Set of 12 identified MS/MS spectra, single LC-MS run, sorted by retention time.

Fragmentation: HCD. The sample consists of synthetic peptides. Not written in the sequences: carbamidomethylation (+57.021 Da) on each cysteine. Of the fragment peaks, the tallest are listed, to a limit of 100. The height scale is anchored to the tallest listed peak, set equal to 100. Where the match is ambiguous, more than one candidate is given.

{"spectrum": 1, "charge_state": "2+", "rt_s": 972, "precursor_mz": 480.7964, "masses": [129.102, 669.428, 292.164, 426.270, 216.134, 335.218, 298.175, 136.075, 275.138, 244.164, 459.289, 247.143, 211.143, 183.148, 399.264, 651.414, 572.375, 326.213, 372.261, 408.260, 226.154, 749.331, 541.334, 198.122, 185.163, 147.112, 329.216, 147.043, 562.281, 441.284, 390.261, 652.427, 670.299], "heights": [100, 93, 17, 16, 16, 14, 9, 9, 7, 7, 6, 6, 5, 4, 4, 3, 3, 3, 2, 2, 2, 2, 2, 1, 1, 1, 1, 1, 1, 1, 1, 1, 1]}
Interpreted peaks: 129.102 -> y1-H2O; 136.075 -> imm(Y); 147.112 -> y1; 183.148 -> int. PL-CO; 198.122 -> int. SK-H2O; 211.143 -> int. PL; 216.134 -> int. SK; 226.154 -> y2-H2O; 244.164 -> y2; 275.138 -> b2-NH3; 292.164 -> b2; 298.175 -> int. PLS; 326.213 -> y6-H2O^2+; 329.216 -> int. LSK; 335.218 -> y6^2+; 372.261 -> y3; 390.261 -> y7-H2O^2+; 399.264 -> y7^2+; 426.270 -> int. KPLS; 441.284 -> y4-H2O; 459.289 -> y4; 572.375 -> y5; 651.414 -> y6-H2O; 669.428 -> y6
Peptide matches:
#1 YKPLSKPK [confident]
Share of listed intensity explained: 95%

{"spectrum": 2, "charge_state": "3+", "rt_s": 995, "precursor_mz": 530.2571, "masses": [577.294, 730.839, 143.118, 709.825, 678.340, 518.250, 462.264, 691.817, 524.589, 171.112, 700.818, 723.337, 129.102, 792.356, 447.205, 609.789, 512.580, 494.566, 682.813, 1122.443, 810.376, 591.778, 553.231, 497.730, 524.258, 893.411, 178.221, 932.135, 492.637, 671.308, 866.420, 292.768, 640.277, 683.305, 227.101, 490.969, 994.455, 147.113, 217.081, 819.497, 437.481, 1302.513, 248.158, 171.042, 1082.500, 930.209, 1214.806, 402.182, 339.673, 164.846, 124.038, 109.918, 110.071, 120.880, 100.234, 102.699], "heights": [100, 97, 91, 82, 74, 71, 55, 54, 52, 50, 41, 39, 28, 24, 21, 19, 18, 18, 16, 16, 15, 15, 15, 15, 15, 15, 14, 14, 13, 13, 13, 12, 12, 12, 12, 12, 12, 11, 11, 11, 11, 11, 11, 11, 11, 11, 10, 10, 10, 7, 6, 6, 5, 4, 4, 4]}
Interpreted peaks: 110.071 -> imm(H); 143.118 -> a2; 171.112 -> b2; 217.081 -> int. TD; 339.673 -> y6^2+; 447.205 -> b10-H2O^2+; 462.264 -> y4; 497.730 -> b11-H2O^2+; 524.258 -> prec-H2O^3+; 524.589 -> prec-NH3^3+; 577.294 -> y5; 609.789 -> y12^2+; 678.340 -> y6; 700.818 -> y14-H2O^2+; 709.825 -> y14^2+; 723.337 -> b8; 792.356 -> b9-H2O; 810.376 -> b9; 866.420 -> y8; 893.411 -> b10-H2O; 994.455 -> b11-H2O
Peptide matches:
#1 AVEAHSGASTTDSSLR [fairly confident]
Share of listed intensity explained: 56%

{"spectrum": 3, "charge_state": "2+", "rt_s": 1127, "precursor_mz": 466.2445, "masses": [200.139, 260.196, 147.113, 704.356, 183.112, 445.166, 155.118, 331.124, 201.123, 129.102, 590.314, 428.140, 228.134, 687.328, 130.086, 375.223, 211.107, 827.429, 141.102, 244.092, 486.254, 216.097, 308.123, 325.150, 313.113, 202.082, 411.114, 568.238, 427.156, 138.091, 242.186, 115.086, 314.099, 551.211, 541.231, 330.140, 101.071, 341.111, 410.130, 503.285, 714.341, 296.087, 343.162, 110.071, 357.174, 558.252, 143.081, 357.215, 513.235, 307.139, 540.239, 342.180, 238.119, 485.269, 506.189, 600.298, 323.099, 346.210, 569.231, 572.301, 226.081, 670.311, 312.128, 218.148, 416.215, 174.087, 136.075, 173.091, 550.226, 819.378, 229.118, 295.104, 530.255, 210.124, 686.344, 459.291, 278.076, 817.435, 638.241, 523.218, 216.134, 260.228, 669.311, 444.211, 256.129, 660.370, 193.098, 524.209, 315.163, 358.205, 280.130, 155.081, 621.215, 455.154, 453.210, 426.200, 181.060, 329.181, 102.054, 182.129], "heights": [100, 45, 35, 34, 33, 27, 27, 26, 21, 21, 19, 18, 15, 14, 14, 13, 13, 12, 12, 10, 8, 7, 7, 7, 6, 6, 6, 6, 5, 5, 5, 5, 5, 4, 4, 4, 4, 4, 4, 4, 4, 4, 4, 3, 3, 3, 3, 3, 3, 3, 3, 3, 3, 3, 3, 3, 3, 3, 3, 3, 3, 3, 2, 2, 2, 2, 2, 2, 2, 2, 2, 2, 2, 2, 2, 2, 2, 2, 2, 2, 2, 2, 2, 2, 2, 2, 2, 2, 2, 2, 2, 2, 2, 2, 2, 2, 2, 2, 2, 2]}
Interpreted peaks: 101.071 -> imm(Q); 129.102 -> y1-H2O; 130.086 -> y1-NH3; 147.113 -> y1; 174.087 -> int. NS-CO; 200.139 -> a2; 201.123 -> int. DI-CO; 202.082 -> int. NS; 210.124 -> b2-H2O; 211.107 -> b2-NH3; 216.097 -> int. SQ; 228.134 -> b2; 229.118 -> int. DI; 242.186 -> y2-H2O; 244.092 -> int. QD; 260.196 -> y2; 312.128 -> int. NSQ-H2O; 313.113 -> int. SQD-H2O; 315.163 -> int. LNS; 325.150 -> b3-NH3; 330.140 -> int. NSQ; 331.124 -> int. SQD; 342.180 -> b3; 357.174 -> int. QDI; 357.215 -> y3-H2O; 375.223 -> y3; 444.211 -> int. SQDI; 445.166 -> int. NSQD; 485.269 -> y4-H2O; 486.254 -> y4-NH3; 503.285 -> y4; 540.239 -> b5-NH3; 572.301 -> y5-H2O; 590.314 -> y5; 686.344 -> y6-H2O; 687.328 -> y6-NH3; 704.356 -> y6; 817.435 -> y7
Peptide matches:
#1 NLNSQDIK [confident]
Share of listed intensity explained: 65%

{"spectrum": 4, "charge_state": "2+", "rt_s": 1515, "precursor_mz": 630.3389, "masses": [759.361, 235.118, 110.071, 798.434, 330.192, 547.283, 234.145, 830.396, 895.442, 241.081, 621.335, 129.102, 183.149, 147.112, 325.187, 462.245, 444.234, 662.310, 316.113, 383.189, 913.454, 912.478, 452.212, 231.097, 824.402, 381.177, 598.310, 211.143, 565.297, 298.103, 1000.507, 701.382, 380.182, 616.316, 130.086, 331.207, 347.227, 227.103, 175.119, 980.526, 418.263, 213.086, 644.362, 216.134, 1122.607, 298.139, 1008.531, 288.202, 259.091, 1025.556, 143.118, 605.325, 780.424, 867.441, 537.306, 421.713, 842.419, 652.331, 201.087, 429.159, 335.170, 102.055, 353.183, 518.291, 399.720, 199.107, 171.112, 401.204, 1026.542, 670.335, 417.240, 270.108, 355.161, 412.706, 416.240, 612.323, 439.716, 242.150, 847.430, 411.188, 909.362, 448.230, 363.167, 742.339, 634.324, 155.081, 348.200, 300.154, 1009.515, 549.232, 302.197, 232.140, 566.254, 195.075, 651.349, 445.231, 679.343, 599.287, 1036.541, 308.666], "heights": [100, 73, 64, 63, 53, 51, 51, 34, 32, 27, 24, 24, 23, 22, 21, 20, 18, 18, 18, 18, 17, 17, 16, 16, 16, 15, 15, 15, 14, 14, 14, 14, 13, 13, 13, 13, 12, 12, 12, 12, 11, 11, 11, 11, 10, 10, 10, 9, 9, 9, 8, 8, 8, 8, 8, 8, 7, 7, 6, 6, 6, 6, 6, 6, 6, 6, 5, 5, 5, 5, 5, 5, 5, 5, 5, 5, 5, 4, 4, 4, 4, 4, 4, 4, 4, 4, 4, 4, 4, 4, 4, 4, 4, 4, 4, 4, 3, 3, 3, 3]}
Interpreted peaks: 102.055 -> imm(E); 110.071 -> imm(H); 129.102 -> y1-H2O; 130.086 -> y1-NH3; 147.112 -> y1; 155.081 -> int. PG; 183.149 -> int. PL-CO; 199.107 -> int. PE-CO; 201.087 -> int. EA; 211.143 -> int. PL; 216.134 -> y2-H2O; 227.103 -> int. PE; 234.145 -> y2; 235.118 -> b2; 298.139 -> int. PEA; 300.154 -> b6-NH3^2+; 308.666 -> b6^2+; 325.187 -> int. PLN; 330.192 -> b3-H2O; 347.227 -> y3; 348.200 -> b3; 355.161 -> int. GPEA; 381.177 -> int. PGPE; 399.720 -> y8^2+; 401.204 -> int. EALS; 412.706 -> b8-H2O^2+; 418.263 -> y4; 421.713 -> b8^2+; 444.234 -> b4-H2O; 448.230 -> b9-H2O^2+; 452.212 -> int. PGPEA; 462.245 -> b4; 565.297 -> int. PGPEAL; 598.310 -> b6-H2O; 599.287 -> b6-NH3; 616.316 -> b6; 621.335 -> prec-H2O^2+; 644.362 -> y6; 701.382 -> y7; 780.424 -> y8-H2O; 798.434 -> y8; 824.402 -> b8-H2O; 842.419 -> b8; 895.442 -> b9-H2O; 912.478 -> y9; 913.454 -> b9; 1008.531 -> b10-H2O; 1009.515 -> b10-NH3; 1025.556 -> y10; 1026.542 -> b10; 1122.607 -> y11
Peptide matches:
#1 HPLNPGPEALSK [confident]
Share of listed intensity explained: 61%

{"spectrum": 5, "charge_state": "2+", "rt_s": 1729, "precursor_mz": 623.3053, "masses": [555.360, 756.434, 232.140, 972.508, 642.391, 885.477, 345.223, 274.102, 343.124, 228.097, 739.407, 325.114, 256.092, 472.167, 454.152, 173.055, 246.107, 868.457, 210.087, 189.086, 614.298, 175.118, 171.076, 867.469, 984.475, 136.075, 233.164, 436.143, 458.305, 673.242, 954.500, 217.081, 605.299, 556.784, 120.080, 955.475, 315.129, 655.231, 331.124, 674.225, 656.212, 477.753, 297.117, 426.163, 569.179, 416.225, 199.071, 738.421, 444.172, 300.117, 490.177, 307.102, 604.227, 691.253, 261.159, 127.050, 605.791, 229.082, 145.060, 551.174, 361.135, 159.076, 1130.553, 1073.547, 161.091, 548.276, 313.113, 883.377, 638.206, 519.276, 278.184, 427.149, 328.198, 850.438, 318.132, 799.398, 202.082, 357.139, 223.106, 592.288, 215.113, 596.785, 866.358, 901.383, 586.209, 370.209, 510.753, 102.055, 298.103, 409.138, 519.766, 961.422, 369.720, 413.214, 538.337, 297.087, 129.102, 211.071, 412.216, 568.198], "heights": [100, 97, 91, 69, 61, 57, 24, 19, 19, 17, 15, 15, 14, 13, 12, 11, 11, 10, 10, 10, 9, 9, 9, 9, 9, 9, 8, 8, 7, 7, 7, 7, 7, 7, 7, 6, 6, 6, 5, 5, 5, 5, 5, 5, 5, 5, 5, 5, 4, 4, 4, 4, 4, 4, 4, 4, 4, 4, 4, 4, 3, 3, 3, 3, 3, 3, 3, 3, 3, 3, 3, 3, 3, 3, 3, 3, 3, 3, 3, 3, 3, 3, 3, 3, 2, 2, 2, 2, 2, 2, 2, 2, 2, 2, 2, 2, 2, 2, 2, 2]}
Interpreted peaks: 102.055 -> imm(E); 145.060 -> a2; 159.076 -> int. GT; 161.091 -> int. TS-CO; 171.076 -> int. TS-H2O; 173.055 -> b2; 175.118 -> y1; 189.086 -> int. TS; 199.071 -> int. SE-H2O; 202.082 -> int. NS; 215.113 -> y2-NH3; 217.081 -> int. SE; 232.140 -> y2; 246.107 -> a3; 256.092 -> b3-H2O; 274.102 -> b3; 313.113 -> int. SEN-H2O; 328.198 -> y3-NH3; 331.124 -> int. SEN; 343.124 -> b4-H2O; 345.223 -> y3; 361.135 -> b4; 370.209 -> y7-NH3^2+; 412.216 -> int. NSPL; 458.305 -> y4; 472.167 -> b5-H2O; 477.753 -> y9-H2O^2+; 490.177 -> b5; 538.337 -> y5-NH3; 555.360 -> y5; 556.784 -> y11-H2O^2+; 586.209 -> b6-H2O; 614.298 -> prec-H2O^2+; 642.391 -> y6; 673.242 -> b7-H2O; 674.225 -> b7-NH3; 691.253 -> b7; 738.421 -> y7-H2O; 739.407 -> y7-NH3; 756.434 -> y7; 867.469 -> y8-H2O; 868.457 -> y8-NH3; 883.377 -> b9-H2O; 885.477 -> y8; 901.383 -> b9; 954.500 -> y9-H2O; 955.475 -> y9-NH3; 972.508 -> y9; 1073.547 -> y10
Peptide matches:
#1 DGTSENSPLIGR [confident]
Share of listed intensity explained: 77%

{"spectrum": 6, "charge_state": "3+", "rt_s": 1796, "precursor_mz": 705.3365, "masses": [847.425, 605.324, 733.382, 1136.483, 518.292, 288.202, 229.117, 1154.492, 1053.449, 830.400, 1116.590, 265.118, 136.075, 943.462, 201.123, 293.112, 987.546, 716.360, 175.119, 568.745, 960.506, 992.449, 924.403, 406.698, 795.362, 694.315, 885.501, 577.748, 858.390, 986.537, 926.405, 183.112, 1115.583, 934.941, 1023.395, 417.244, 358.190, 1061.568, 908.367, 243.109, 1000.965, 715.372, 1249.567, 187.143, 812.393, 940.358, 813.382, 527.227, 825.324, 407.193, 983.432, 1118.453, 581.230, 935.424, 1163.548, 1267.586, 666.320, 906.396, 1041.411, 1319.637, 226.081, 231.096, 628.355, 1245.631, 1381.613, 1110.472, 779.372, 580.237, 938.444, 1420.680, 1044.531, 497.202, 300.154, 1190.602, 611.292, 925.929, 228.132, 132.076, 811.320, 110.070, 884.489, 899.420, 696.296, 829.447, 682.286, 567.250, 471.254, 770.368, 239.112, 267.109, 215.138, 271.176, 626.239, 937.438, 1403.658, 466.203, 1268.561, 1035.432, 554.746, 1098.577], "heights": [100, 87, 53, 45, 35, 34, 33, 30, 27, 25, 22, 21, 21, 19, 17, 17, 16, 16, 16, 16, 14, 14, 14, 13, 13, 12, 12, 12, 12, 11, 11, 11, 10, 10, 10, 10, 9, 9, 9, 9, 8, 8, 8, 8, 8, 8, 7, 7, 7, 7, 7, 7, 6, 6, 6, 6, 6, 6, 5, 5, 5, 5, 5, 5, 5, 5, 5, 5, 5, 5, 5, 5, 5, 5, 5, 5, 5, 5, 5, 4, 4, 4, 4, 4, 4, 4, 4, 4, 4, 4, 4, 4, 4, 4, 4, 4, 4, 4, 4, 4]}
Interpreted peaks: 110.070 -> imm(H); 175.119 -> y1; 187.143 -> int. TL-CO; 201.123 -> a2; 215.138 -> int. TL; 228.132 -> int. LN; 229.117 -> b2; 231.096 -> int. TE; 239.112 -> int. HT; 243.109 -> int. NQ; 267.109 -> int. EH; 271.176 -> y2-NH3; 288.202 -> y2; 300.154 -> b3; 358.190 -> y6-H2O^2+; 417.244 -> y3; 466.203 -> int. AQEH; 497.202 -> int. EHTE; 518.292 -> y4; 527.227 -> b9^2+; 568.745 -> b10-H2O^2+; 577.748 -> b10^2+; 605.324 -> y5; 666.320 -> a6; 694.315 -> b6; 715.372 -> y6-H2O; 716.360 -> y6-NH3; 733.382 -> y6; 770.368 -> y13-H2O^2+; 779.372 -> y13^2+; 795.362 -> b7; 830.400 -> y7-NH3; 847.425 -> y7; 899.420 -> y15-NH3^2+; 906.396 -> b8-H2O; 924.403 -> b8; 934.941 -> y16-NH3^2+; 960.506 -> y8; 992.449 -> y17-NH3^2+; 1000.965 -> y17^2+; 1035.432 -> b9-H2O; 1044.531 -> y9-NH3; 1053.449 -> b9; 1136.483 -> b10-H2O; 1154.492 -> b10; 1190.602 -> y10; 1249.567 -> b11-H2O; 1267.586 -> b11; 1319.637 -> y11; 1381.613 -> b12; 1403.658 -> y12-NH3; 1420.680 -> y12
Peptide matches:
#1 LDAQEHTEETLNQSTELR [confident]
Share of listed intensity explained: 67%

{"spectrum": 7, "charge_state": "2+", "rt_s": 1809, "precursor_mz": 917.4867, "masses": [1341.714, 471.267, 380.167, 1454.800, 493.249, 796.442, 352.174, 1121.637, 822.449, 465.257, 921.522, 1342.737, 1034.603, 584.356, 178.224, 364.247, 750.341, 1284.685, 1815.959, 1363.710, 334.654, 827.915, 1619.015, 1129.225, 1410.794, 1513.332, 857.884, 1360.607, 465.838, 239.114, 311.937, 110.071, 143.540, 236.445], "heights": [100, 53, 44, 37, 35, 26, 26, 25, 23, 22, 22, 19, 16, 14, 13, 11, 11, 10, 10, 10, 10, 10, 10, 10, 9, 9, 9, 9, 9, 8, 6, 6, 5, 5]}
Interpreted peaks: 110.071 -> imm(H); 239.114 -> int. TH; 352.174 -> a4; 380.167 -> b4; 465.257 -> a5; 471.267 -> y5; 493.249 -> b5; 584.356 -> y6; 796.442 -> y15^2+; 822.449 -> y8; 921.522 -> y9; 1034.603 -> y10; 1121.637 -> y11; 1284.685 -> y12; 1341.714 -> y13; 1363.710 -> b13; 1454.800 -> y14
Peptide matches:
#1 GNAHLGYSLVTHIPAGAR [confident]
Share of listed intensity explained: 74%

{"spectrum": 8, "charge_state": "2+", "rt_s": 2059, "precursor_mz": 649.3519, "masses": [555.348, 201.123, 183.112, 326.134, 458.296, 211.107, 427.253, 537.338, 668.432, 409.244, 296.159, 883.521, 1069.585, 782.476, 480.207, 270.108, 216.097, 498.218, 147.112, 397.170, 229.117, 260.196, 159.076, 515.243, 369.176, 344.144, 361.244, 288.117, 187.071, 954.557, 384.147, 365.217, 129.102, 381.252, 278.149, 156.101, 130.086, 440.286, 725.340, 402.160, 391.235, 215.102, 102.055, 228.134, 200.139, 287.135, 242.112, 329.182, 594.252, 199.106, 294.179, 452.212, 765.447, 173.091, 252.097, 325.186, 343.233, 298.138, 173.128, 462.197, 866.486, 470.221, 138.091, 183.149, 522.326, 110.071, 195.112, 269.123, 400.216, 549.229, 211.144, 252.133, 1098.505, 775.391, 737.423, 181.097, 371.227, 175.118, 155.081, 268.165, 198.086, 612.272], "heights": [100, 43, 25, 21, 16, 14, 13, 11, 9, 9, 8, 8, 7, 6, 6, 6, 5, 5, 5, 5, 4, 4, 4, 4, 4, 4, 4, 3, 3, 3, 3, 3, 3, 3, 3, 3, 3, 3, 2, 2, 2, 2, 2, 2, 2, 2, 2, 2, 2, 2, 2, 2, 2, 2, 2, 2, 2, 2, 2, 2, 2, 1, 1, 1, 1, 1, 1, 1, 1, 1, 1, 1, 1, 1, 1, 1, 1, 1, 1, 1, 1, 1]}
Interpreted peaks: 102.055 -> a1; 129.102 -> y1-H2O; 130.086 -> y1-NH3; 147.112 -> y1; 155.081 -> int. AT-H2O; 159.076 -> int. DA-CO; 173.091 -> int. AT; 181.097 -> int. PT-H2O; 183.149 -> int. LP-CO; 187.071 -> int. DA; 195.112 -> int. PP; 198.086 -> int. TN-H2O; 199.106 -> int. PT; 200.139 -> int. NL-CO; 201.123 -> a2; 211.107 -> b2-H2O; 211.144 -> int. LP; 215.102 -> int. VD; 216.097 -> int. TN; 228.134 -> int. NL; 229.117 -> b2; 260.196 -> y2; 269.123 -> int. ATN-H2O; 270.108 -> int. DAT-H2O; 278.149 -> int. PPT-H2O; 287.135 -> int. ATN; 288.117 -> int. DAT; 296.159 -> int. PPT; 325.186 -> int. NLP; 326.134 -> b3-H2O; 329.182 -> int. TNL; 343.233 -> y3-H2O; 344.144 -> b3; 361.244 -> y3; 397.170 -> b4-H2O; 400.216 -> int. ATNL; 402.160 -> int. DATN; 409.244 -> int. LPPT; 440.286 -> y4-H2O; 458.296 -> y4; 498.218 -> b5-H2O; 537.338 -> y5-H2O; 555.348 -> y5; 668.432 -> y6; 725.340 -> b7-H2O; 765.447 -> y7-NH3; 782.476 -> y7; 883.521 -> y8; 954.557 -> y9; 1069.585 -> y10
Peptide matches:
#1 EVDATNLPPTLK [confident]
Share of listed intensity explained: 79%

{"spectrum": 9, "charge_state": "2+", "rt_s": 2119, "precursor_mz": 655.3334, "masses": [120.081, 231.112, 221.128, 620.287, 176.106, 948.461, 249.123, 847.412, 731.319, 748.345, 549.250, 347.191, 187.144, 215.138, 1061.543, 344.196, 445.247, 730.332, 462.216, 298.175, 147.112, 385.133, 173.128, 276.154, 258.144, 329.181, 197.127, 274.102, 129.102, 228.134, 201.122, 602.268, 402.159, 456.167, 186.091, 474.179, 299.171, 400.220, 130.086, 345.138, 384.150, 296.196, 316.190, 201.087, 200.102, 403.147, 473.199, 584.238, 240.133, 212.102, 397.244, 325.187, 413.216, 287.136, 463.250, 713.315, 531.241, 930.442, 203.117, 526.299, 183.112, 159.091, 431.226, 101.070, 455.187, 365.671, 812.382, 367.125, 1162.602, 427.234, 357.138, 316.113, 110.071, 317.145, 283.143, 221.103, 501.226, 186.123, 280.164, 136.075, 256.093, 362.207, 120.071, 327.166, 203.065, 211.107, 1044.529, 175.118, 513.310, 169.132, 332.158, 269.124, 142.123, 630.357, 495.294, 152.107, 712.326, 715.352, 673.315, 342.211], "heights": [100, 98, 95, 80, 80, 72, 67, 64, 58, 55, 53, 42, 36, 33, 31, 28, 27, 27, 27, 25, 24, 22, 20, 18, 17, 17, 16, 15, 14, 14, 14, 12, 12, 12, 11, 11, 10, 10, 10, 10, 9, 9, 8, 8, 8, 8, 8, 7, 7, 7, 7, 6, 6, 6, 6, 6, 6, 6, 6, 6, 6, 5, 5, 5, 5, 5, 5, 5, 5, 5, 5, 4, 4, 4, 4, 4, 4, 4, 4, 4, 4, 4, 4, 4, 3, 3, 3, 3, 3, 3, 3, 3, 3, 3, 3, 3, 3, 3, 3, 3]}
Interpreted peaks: 101.070 -> imm(Q); 120.081 -> imm(F); 129.102 -> y1-H2O; 130.086 -> y1-NH3; 147.112 -> y1; 173.128 -> int. TV-CO; 183.112 -> int. TV-H2O; 187.144 -> int. TL-CO; 197.127 -> int. TL-H2O; 200.102 -> int. QA; 201.087 -> int. AE; 201.122 -> int. TV; 203.065 -> int. SD; 215.138 -> int. TL; 221.128 -> a2; 228.134 -> int. VQ; 231.112 -> b2-H2O; 249.123 -> b2; 256.093 -> int. ASD-H2O; 258.144 -> y2-H2O; 269.124 -> int. QAS-H2O; 274.102 -> int. ASD; 276.154 -> y2; 287.136 -> int. QAS; 299.171 -> int. VQA; 316.113 -> int. DAE; 329.181 -> y3-H2O; 344.196 -> b3-H2O; 345.138 -> int. ASDA; 347.191 -> y3; 362.207 -> b3; 365.671 -> y7-H2O^2+; 400.220 -> int. TVQA; 402.159 -> int. QASD; 403.147 -> int. SDAE; 445.247 -> b4-H2O; 462.216 -> y4; 463.250 -> b4; 531.241 -> y5-H2O; 549.250 -> y5; 620.287 -> y6; 730.332 -> y7-H2O; 731.319 -> y7-NH3; 748.345 -> y7; 847.412 -> y8; 930.442 -> y9-H2O; 948.461 -> y9; 1061.543 -> y10
Peptide matches:
#1 FTLTVQASDAEK [confident]
Share of listed intensity explained: 77%

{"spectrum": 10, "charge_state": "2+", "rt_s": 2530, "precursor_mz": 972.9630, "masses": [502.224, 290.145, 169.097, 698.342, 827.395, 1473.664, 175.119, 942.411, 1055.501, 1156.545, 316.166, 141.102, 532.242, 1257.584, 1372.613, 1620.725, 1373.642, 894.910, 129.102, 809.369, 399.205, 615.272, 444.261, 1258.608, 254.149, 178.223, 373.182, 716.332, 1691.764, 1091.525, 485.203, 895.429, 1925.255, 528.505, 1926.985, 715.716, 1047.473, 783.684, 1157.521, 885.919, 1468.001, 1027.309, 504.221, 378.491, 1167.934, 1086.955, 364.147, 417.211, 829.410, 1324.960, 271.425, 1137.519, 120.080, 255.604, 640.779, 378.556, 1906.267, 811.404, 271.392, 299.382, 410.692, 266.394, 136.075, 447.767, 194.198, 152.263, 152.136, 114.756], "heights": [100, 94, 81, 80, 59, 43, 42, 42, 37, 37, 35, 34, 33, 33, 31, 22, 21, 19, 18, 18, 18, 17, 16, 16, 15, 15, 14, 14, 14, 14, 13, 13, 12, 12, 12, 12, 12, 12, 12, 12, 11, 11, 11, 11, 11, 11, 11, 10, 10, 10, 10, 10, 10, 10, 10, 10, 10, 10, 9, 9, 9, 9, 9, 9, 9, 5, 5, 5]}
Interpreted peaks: 120.080 -> imm(F); 129.102 -> a2; 141.102 -> int. PA-CO; 169.097 -> int. PA; 175.119 -> y1; 254.149 -> b3; 290.145 -> y2; 316.166 -> int. PAF; 364.147 -> int. FTD; 417.211 -> int. PAFT; 485.203 -> y4-NH3; 502.224 -> y4; 532.242 -> int. PAFTD; 698.342 -> y6; 809.369 -> y7-H2O; 827.395 -> y7; 885.919 -> y16-H2O^2+; 894.910 -> y16^2+; 942.411 -> y8; 1055.501 -> y9; 1156.545 -> y10; 1257.584 -> y11; 1372.613 -> y12; 1473.664 -> y13; 1620.725 -> y14; 1691.764 -> y15
Peptide matches:
#1 GVPAFTDTTLDEPVPDDR [confident]
Share of listed intensity explained: 67%

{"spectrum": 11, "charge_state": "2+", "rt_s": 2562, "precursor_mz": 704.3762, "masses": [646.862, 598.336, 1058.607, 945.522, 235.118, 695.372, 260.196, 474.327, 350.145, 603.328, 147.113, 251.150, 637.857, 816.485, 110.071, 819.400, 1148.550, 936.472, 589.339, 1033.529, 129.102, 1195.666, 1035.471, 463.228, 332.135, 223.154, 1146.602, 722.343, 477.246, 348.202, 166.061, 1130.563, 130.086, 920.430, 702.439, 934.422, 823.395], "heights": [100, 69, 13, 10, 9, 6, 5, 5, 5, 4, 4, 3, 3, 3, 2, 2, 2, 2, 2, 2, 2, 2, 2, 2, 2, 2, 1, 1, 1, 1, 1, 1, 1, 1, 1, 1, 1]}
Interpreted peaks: 110.071 -> imm(H); 129.102 -> y1-H2O; 130.086 -> y1-NH3; 147.113 -> y1; 223.154 -> int. HL-CO; 235.118 -> int. PH; 251.150 -> int. HL; 260.196 -> y2; 332.135 -> b3-H2O; 348.202 -> int. PHL; 350.145 -> b3; 463.228 -> b4; 474.327 -> y4; 477.246 -> int. PHLE; 598.336 -> y10^2+; 637.857 -> y11-H2O^2+; 646.862 -> y11^2+; 695.372 -> prec-H2O^2+; 702.439 -> y6; 816.485 -> y7; 819.400 -> b7; 934.422 -> b8; 945.522 -> y8; 1035.471 -> b9; 1058.607 -> y9; 1148.550 -> b10; 1195.666 -> y10
Peptide matches:
#1 DPHLENLDTIIK [confident]
Share of listed intensity explained: 94%

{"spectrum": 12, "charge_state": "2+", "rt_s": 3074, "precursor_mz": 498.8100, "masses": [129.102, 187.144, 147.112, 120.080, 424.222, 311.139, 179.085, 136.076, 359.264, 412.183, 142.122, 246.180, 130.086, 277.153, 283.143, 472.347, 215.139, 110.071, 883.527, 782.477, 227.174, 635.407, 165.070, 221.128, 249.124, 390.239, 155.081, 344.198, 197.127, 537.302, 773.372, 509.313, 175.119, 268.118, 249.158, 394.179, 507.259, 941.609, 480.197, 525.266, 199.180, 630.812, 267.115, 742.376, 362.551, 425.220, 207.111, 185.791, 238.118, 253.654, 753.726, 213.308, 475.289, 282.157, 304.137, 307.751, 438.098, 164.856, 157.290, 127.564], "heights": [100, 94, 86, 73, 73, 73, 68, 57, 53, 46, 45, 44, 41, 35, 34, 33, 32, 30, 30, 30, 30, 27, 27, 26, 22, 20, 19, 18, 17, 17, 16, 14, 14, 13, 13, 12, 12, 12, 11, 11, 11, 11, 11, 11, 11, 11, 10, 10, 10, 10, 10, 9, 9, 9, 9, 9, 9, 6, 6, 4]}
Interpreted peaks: 120.080 -> imm(F); 129.102 -> y1-H2O; 130.086 -> y1-NH3; 136.076 -> imm(Y); 147.112 -> y1; 187.144 -> a2; 197.127 -> b2-H2O; 199.180 -> int. IL-CO; 215.139 -> b2; 221.128 -> int. TF-CO; 227.174 -> int. IL; 246.180 -> y2; 249.124 -> int. TF; 249.158 -> int. YI-CO; 277.153 -> int. YI; 283.143 -> int. FY-CO; 311.139 -> int. FY; 344.198 -> b3-H2O; 359.264 -> y3; 390.239 -> int. YIL; 412.183 -> int. TFY; 424.222 -> int. FYI; 472.347 -> y4; 507.259 -> b4-H2O; 525.266 -> b4; 537.302 -> int. FYIL; 635.407 -> y5; 782.477 -> y6; 883.527 -> y7
Peptide matches:
#1 ITFYILVK [confident]
Share of listed intensity explained: 72%